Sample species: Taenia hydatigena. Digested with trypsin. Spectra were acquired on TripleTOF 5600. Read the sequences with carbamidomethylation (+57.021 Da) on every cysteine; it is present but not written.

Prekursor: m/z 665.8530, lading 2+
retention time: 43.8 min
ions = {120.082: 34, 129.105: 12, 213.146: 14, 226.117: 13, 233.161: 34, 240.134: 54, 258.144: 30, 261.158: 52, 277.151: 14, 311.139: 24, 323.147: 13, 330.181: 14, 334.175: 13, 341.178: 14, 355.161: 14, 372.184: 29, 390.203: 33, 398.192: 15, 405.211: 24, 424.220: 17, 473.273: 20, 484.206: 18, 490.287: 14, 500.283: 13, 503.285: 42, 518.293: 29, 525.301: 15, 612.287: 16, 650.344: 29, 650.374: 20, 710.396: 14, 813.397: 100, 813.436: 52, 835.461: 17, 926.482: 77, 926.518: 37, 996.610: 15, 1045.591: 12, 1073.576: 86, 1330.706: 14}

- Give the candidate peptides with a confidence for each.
  GSLFLYFLENK
Match probability: 99%

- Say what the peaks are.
  imm F (120.082) | b3-H2O (240.134) | b3 (258.144) | y2 (261.158) | internal-YF (311.139) | y3-H2O (372.184) | y3 (390.203) | b4 (405.211) | internal-FLY (424.220) | b5-H2O (500.283) | y4 (503.285) | b5 (518.293) | y5 (650.344) | y7 (926.482) | y8 (1073.576) | prec (1330.706)